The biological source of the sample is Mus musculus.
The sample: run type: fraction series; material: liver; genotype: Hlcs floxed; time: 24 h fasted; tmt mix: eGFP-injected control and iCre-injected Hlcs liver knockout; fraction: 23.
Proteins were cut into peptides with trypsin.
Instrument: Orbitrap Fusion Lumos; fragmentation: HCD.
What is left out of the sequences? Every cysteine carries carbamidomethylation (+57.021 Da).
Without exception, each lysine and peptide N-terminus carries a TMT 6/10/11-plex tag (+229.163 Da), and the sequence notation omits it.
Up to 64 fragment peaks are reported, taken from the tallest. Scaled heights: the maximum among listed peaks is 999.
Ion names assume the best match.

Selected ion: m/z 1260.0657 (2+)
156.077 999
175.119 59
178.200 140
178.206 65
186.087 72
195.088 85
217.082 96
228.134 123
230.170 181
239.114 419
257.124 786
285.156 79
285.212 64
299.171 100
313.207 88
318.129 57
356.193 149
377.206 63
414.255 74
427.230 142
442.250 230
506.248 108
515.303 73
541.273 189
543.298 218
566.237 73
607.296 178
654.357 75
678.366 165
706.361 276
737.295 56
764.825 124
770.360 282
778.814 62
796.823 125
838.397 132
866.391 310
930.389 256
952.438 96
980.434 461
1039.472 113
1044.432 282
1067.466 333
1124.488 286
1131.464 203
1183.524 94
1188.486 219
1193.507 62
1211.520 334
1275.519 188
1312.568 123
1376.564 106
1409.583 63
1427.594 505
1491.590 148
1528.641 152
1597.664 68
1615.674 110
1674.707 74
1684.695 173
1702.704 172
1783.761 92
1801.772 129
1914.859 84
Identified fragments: 156.08 [y1+], 186.09 [int NA], 217.08 [int TD], 228.13 [int IN], 230.17 [intact tag], 239.11 [y2-H2O+], 257.12 [y2+], 285.16 [int NAV], 299.17 [int INA], 318.13 [int TDT], 356.19 [y3+], 377.21 [b1+], 427.23 [y4+], 442.25 [b2-CH4SO+], 506.25 [b2+], 541.27 [y5+], 543.30 [b3-CH4SO+], 607.30 [b3+], 654.36 [y6+], 706.36 [b4-CH4SO+], 770.36 [b4+], 866.39 [y17-H2O++], 930.39 [b5+], 980.43 [b6-CH4SO+], 1044.43 [b6+], 1067.47 [b7-CH4SO+], 1124.49 [b8-CH4SO+], 1131.46 [b7+], 1188.49 [b8+], 1211.52 [b9-CH4SO+], 1275.52 [b9+], 1312.57 [b10-CH4SO+], 1376.56 [b10+], 1427.59 [b11-CH4SO+], 1491.59 [b11+], 1528.64 [b12-CH4SO+], 1615.67 [b13-CH4SO+], 1702.70 [b14-CH4SO+], 1801.77 [b15-CH4SO+], 1914.86 [b16-CH4SO+]
Sequence: M[Oxidation]ETYCNSGSTDTSSVINAVTH, confident
PTMs: oxidation on M1; Calculated monoisotopic mass: 2518.1155 Da; Precursor mass error: +0.5 ppm; Matched intensity: 81%; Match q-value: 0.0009; Source protein: D-beta-hydroxybutyrate dehydrogenase, mitochondrial (Bdh1, Q80XN0); Protein's organism: Mus musculus; Specificity: one end was not made by the enzyme; Order taken from the database: T12-V15